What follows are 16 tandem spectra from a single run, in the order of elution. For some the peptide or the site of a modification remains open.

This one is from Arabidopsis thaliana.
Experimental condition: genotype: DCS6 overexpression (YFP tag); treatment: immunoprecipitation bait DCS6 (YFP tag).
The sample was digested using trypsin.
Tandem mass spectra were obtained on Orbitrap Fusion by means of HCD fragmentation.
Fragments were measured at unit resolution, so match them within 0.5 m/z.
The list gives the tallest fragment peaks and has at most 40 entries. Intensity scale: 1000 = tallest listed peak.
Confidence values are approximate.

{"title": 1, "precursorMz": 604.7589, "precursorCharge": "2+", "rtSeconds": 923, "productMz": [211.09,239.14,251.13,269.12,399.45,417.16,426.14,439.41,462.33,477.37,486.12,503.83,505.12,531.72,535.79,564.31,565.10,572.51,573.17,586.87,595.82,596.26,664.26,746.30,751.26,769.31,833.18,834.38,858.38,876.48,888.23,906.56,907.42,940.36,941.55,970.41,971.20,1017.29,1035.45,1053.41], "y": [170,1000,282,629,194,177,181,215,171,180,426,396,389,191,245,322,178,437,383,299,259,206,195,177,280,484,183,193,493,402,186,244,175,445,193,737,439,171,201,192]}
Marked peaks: 269.12 [y2 +LH], 746.30 [y7], 833.18 [y8 +S], 417.16 [y8²⁺], 970.41 [y9 +H], 486.12 [y9²⁺], 239.14 [b2 +HT], 940.36 [b9], 1053.41 [b10 +L], 251.13 [y2-H2O], 1035.45 [b10-H2O], 211.09 [a2], 595.82 [precursor-H2O²⁺], 941.55 [b9 iso1]
Best match: HTHSGGTM[Oxidation]DLH
Confidence: 99%

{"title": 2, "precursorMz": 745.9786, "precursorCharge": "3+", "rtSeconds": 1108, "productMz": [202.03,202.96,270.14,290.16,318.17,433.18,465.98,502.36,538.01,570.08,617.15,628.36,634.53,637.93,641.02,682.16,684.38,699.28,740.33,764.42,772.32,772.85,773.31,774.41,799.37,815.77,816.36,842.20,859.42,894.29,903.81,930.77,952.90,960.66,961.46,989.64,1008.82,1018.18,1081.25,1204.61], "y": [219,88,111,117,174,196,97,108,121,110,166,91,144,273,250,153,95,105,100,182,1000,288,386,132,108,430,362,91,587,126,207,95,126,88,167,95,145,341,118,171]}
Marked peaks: 318.17 [y3 +GNK], 433.18 [y4 +N[Deamidated]], 617.15 [y6 +PS], 859.42 [y8 +NK], 637.93 [y12²⁺], 772.32 [y15²⁺ +PGD], 815.77 [y16²⁺ +S], 960.66 [y19²⁺ +DSS], 1018.18 [y20²⁺ +D], 202.03 [b2 +SN], 740.33 [precursor-H2O³⁺]
Best match: SNDDSSSPGDASQENKPSN[Deamidated]GNK
Confidence: 85%

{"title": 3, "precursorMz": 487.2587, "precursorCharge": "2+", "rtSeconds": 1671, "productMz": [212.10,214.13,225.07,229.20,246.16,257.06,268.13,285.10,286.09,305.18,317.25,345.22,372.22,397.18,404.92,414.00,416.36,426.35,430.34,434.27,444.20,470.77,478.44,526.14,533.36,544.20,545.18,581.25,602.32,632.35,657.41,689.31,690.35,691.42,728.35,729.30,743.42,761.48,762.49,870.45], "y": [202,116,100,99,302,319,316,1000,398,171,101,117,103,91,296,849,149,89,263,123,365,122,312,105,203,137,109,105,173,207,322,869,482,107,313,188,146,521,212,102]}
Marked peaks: 246.16 [y2 +VK], 317.25 [y3 +A], 430.34 [y4 +I], 602.32 [y6 +GD], 689.31 [y7 +S], 345.22 [y7²⁺], 414.00 [y8²⁺ +H], 285.10 [b2 +FH], 372.22 [b3 +S], 544.20 [b5 +GD], 657.41 [b6 +I], 728.35 [b7 +A], 229.20 [y2-NH3], 526.14 [b5-H2O], 257.06 [a2], 478.44 [precursor-H2O²⁺], 690.35 [y7 iso1], 729.30 [b7 iso1]
Best match: FHSGDIAVK
Confidence: 50%
Other candidates: FHSGDLAVK, probability 50%
Mass alone cannot separate the I and L versions.

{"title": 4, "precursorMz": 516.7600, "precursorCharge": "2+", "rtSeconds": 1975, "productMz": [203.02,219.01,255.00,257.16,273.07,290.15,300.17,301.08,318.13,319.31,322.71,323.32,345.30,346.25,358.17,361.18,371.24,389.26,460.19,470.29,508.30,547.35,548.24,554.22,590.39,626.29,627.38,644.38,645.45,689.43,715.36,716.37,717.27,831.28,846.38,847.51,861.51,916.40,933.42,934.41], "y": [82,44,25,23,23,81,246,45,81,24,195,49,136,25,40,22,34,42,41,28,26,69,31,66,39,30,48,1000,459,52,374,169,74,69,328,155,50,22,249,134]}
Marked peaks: 345.30 [y3 +AVR], 460.19 [y4 +D], 547.35 [y5 +S], 644.38 [y6 +P], 322.71 [y6²⁺], 715.36 [y7 +A], 358.17 [y7²⁺], 846.38 [y8 +M], 933.42 [y9 +S], 318.13 [b3 +VSM], 389.26 [b4 +A], 257.16 [y2-NH3], 626.29 [y6-H2O], 627.38 [y6-NH3], 916.40 [y9-NH3], 300.17 [b3-H2O], 371.24 [b4-H2O], 290.15 [a3], 361.18 [a4], 548.24 [y5 iso1], 645.45 [y6 iso1], 716.37 [y7 iso1], 847.51 [y8 iso1], 934.41 [y9 iso1]
Best match: VSMAPSDAVR
Confidence: 99%

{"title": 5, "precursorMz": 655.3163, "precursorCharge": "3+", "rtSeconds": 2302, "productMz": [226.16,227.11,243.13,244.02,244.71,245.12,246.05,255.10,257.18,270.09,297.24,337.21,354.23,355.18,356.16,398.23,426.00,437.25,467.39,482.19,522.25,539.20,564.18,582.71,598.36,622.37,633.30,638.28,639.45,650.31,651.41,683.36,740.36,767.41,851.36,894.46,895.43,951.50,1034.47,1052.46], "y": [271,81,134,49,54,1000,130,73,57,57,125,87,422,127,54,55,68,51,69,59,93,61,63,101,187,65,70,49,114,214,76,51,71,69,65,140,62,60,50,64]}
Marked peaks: 245.12 [y2 +PE], 598.36 [y5 +PQQ], 894.46 [y9], 467.39 [b5], 638.28 [b8 +GGG], 767.41 [b9 +E], 951.50 [b11-H2O], 1052.46 [b12-H2O], 639.45 [b15-H2O²⁺], 895.43 [y9 iso1]
Best match: LAQGPGGGETTTPAGAPQQPE
Confidence: 90%

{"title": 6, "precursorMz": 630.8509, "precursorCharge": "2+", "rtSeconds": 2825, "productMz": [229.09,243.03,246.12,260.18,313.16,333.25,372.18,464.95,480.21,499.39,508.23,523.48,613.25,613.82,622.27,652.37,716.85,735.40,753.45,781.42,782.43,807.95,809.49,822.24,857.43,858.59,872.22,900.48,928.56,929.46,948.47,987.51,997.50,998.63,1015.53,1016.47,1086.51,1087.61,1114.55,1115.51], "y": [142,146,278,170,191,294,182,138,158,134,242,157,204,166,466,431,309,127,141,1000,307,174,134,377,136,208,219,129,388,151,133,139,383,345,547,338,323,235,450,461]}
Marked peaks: 246.12 [y2 +VK], 333.25 [y3 +S], 480.21 [y4 +F], 948.47 [y8], 313.16 [b3 +RGV], 652.37 [b6 +PLE], 781.42 [b7 +E], 928.56 [b8 +F], 464.95 [b8²⁺], 1015.53 [b9 +S], 508.23 [b9²⁺], 1114.55 [b10 +V], 229.09 [y2-NH3], 997.50 [b9-H2O], 753.45 [a7], 900.48 [a8], 987.51 [a9], 622.27 [precursor-H2O²⁺], 782.43 [b7 iso1], 929.46 [b8 iso1], 1016.47 [b9 iso1]
Best match: RGVPLEEFSVK
Confidence: 99%

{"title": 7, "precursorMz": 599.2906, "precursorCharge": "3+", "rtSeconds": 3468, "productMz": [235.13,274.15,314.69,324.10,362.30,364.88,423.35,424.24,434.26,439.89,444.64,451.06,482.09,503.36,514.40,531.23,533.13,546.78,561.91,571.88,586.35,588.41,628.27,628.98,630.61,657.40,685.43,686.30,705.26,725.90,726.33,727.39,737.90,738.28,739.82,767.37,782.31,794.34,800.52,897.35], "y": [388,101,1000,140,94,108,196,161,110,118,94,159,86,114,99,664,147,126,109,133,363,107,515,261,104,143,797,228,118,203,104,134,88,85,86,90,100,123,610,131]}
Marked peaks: 434.26 [y3 +MQR], 531.23 [y4 +P], 628.27 [y5 +P], 314.69 [y5²⁺], 800.52 [y7 +N[Deamidated]G], 767.37 [y13²⁺], 586.35 [b4], 782.31 [b6 +VP], 897.35 [b7 +D], 235.13 [a2], 657.40 [a5], 685.43 [y6 or b5]
Best match: YVWHVPDVN[Deamidated]GPPMQR
Confidence: 85%

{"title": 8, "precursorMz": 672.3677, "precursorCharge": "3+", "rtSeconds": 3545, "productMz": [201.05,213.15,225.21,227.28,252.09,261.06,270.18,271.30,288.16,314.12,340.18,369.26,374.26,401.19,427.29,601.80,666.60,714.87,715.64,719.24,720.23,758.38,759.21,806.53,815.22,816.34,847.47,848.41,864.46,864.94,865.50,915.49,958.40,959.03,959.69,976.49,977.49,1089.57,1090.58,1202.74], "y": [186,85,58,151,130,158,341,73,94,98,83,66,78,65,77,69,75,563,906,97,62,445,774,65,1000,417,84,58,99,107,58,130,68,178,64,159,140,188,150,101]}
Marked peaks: 261.06 [y3 +GGK], 374.26 [y4 +I], 252.09 [y5²⁺ +E], 719.24 [y7 +ES], 847.47 [y8 +K], 976.49 [y9 +E], 1089.57 [y10 +I], 1202.74 [y11 +I], 601.80 [y11²⁺], 714.87 [y13²⁺ +PE], 758.38 [y14²⁺ +S], 815.22 [y15²⁺ +L], 864.94 [y16²⁺ +V], 915.49 [y17²⁺ +T], 288.16 [b3 +VST], 270.18 [b3-H2O], 369.26 [b4-H2O], 848.41 [y8 iso1], 1090.58 [y10 iso1]
Best match: VSTVLSPEIIEKESEIGGK
Confidence: 99%

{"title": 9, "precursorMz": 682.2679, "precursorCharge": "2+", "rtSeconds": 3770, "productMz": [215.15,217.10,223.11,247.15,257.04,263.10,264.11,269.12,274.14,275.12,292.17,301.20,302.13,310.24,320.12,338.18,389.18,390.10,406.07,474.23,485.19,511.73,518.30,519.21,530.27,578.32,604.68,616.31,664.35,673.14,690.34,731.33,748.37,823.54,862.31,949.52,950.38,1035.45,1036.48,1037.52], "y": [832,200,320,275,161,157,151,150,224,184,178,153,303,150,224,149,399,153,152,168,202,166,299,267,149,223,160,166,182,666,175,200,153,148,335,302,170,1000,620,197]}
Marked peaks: 223.11 [y2 +GF], 338.18 [y3 +D], 485.19 [y4 +M[Oxidation]], 292.17 [b2 +QY], 406.07 [b3 +N], 748.37 [b6 +LDN], 320.12 [y3-H2O], 274.14 [b2-H2O], 389.18 [b3-NH3], 731.33 [b6-NH3], 862.31 [b7-NH3], 616.31 [y5 or b5-H2O], 673.14 [precursor-H2O²⁺]
Best match: QYNLDNMM[Oxidation]DGF
Confidence: 98%

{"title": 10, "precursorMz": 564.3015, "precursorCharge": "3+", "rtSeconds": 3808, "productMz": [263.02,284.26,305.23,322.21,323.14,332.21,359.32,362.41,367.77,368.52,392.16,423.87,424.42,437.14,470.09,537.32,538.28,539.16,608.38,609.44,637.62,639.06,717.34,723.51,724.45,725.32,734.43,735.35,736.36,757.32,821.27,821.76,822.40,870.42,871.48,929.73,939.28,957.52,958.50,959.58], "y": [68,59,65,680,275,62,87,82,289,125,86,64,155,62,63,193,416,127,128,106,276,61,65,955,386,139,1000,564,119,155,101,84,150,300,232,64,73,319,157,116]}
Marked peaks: 322.21 [y2 +FR], 437.14 [y3 +D], 538.28 [y4 +T], 734.43 [y6 +PV], 367.77 [y6²⁺], 821.27 [y7 +S], 424.42 [b4], 537.32 [b5 +I], 608.38 [b6 +A], 723.51 [b7 +D], 362.41 [b7²⁺], 870.42 [b8 +F], 957.52 [b9 +S], 717.34 [y6-NH3], 539.16 [y4 iso1], 724.45 [b7 iso1], 735.35 [y6 iso1], 958.50 [b9 iso1]
Best match: GRPIIADFSPVTDFR
Confidence: 99%

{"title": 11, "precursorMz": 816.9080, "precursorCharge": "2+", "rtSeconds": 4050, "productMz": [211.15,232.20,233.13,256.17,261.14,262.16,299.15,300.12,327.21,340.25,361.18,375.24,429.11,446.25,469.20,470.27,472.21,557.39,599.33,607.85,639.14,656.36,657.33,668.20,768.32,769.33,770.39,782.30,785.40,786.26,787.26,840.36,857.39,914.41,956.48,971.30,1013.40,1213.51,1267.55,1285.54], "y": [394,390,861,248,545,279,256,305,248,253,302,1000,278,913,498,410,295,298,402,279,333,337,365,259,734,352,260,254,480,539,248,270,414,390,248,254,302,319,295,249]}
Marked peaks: 232.20 [y3 +GVG], 261.14 [b2 +LF], 375.24 [b3 +N], 446.25 [b4 +A], 656.36 [b6 +PL], 785.40 [b7 +E], 914.41 [b8 +E], 429.11 [b4-NH3], 768.32 [b7-NH3], 1213.51 [b11-H2O], 1285.54 [b12-NH3], 233.13 [a2], 769.33 [b7-NH3 iso1]
Best match: LFNAPLEESETAVGVG
Confidence: 90%

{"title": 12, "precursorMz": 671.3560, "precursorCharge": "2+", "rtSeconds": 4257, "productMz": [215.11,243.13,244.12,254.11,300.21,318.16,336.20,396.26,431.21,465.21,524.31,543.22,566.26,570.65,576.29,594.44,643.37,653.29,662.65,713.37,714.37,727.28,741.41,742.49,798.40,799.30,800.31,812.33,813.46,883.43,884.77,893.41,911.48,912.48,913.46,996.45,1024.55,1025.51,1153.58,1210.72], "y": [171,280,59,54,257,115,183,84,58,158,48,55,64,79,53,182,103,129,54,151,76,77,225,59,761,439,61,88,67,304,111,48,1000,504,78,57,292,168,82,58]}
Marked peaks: 431.21 [y4], 336.20 [b3 +VVH], 465.21 [b4 +E], 594.44 [b5 +E], 741.41 [b6 +F], 798.40 [b7 +G], 911.48 [b8 +I], 1024.55 [b9 +L], 1153.58 [b10 +E], 1210.72 [b11 +G], 300.21 [y3-H2O], 576.29 [b5-H2O], 893.41 [b8-H2O], 566.26 [a5], 713.37 [a6], 883.43 [a8], 318.16 [y3 or b3-H2O], 742.49 [b6 iso1], 799.30 [b7 iso1], 912.48 [b8 iso1], 1025.51 [b9 iso1]
Best match: VVHEEFGILEGL
Confidence: 99%

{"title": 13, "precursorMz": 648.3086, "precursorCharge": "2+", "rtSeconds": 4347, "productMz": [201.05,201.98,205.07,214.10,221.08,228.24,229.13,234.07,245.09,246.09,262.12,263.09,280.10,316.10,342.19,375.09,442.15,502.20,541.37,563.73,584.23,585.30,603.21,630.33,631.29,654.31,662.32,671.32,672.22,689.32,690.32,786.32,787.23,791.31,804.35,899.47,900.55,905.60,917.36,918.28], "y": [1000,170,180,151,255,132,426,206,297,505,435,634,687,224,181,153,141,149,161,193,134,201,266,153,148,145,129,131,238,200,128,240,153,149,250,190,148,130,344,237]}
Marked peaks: 280.10 [y2 +NF], 229.13 [b2 +DL], 316.10 [b3 +S], 502.20 [b5 +DA], 603.21 [b6 +T], 804.35 [b8 +SN], 917.36 [b9 +L], 262.12 [y2-H2O], 263.09 [y2-NH3], 585.30 [b6-H2O], 672.22 [b7-H2O], 786.32 [b8-H2O], 899.47 [b9-H2O], 201.05 [a2], 918.28 [b9 iso1]
Best match: DLSDATSNLVNF
Confidence: 99%

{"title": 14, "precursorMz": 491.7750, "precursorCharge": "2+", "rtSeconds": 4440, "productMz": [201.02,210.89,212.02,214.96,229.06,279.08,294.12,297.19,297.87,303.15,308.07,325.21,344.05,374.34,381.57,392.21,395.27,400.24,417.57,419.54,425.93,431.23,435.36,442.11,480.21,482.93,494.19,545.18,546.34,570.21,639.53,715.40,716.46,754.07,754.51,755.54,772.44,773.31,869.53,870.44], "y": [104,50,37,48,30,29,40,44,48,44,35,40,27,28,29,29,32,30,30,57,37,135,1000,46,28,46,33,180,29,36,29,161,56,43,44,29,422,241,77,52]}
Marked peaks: 303.15 [y2 +QR], 374.34 [y3 +A], 431.23 [y4 +G], 545.18 [y5 +N], 715.40 [y7 +GL], 772.44 [y8 +G], 869.53 [y9 +P], 435.36 [y9²⁺], 325.21 [b4], 297.19 [a4], 546.34 [y5 iso1], 716.46 [y7 iso1], 773.31 [y8 iso1], 870.44 [y9 iso1]
Best match: LPGGLNGAQR
Confidence: 99%

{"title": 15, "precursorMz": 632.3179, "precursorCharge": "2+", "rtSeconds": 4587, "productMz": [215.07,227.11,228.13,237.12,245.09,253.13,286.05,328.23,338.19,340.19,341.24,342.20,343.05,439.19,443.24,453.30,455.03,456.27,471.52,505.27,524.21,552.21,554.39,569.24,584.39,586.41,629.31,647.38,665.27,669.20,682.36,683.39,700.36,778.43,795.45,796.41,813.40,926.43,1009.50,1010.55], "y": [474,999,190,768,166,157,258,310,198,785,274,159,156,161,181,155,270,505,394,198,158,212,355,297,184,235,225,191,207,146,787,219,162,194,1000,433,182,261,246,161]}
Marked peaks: 237.12 [y2 +AF], 338.19 [y3 +T], 227.11 [b2 +IL], 341.24 [b3 +N], 456.27 [b4 +D], 682.36 [b6 +PE], 795.45 [b7 +L], 926.43 [b8 +M], 439.19 [b4-NH3], 665.27 [b6-NH3], 778.43 [b7-NH3], 1009.50 [b9-H2O], 683.39 [b6 iso1], 796.41 [b7 iso1]
Best match: ILNDPELMTAF
Confidence: 99%

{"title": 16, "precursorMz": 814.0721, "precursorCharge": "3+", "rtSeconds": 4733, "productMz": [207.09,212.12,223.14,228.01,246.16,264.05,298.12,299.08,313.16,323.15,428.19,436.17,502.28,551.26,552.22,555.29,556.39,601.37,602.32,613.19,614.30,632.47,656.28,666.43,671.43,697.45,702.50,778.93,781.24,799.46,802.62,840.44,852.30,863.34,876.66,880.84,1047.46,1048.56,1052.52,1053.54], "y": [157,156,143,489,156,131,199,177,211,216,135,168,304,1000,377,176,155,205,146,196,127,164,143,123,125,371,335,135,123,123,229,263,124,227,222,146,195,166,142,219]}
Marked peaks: 207.09 [y2 +ST], 264.05 [y3 +G], 876.66 [y9], 298.12 [b3 +EAP], 228.01 [b5²⁺ +VG], 601.37 [b6 +F], 702.50 [b7 +T], 799.46 [b8 +P], 1053.54 [b20²⁺], 246.16 [y3-H2O], 666.43 [b13-H2O²⁺]
Best match: EAPVGFTPPQLDPNTPSPIFAGST
Confidence: 90%